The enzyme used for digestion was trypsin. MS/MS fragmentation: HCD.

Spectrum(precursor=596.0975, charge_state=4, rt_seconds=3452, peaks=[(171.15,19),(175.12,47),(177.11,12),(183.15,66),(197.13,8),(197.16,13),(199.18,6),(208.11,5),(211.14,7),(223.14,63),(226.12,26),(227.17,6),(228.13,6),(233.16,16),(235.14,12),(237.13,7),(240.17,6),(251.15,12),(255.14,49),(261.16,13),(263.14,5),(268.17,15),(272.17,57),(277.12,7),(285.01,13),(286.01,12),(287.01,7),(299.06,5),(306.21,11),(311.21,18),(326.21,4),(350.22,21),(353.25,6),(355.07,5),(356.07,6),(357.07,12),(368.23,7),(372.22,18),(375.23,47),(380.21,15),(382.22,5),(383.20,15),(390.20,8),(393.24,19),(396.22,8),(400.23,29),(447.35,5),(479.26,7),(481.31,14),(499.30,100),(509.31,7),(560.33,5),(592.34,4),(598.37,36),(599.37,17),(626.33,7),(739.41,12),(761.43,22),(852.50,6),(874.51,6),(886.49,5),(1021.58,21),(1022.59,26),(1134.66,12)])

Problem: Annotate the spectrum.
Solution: y1+ +R 175.12, y2+ +P 272.17, y3+ +Q 400.23, y4+ +V 499.30, y5+ +V 598.37, y6+ +Y 761.43, y7+ +L 874.51, y8+ +F 1021.58, y9+ +I 1134.66, b3+ +AGP 226.12, b5+ +IG 396.22, b6+ +I 509.31, y2-NH3+ 255.14, y3-H2O+ 382.22, y3-NH3+ 383.20, b3-H2O+ 208.11, a5+ 368.23, a6+ 481.31, PI-CO internal 183.15, IL-CO internal 199.18, PI internal 211.14, IL internal 227.17, VQ internal 228.13, LF-CO internal 233.16, YV-CO internal 235.14, VH internal 237.13, HI internal 251.15, LF internal 261.16, YV internal 263.14, GPI internal 268.17, FE internal 277.12, LVH internal 350.22, LFE internal 390.20, ELVH internal 479.26, y8+ iso1 1022.59

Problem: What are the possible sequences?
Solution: AGPIGILFELVHIFLYVVQPR
Certainty: 99%
Also possible: none found

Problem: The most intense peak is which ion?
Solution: Peak at m/z 499.30, assigned y4+: the last 4 residues (VQPR), charge 1+.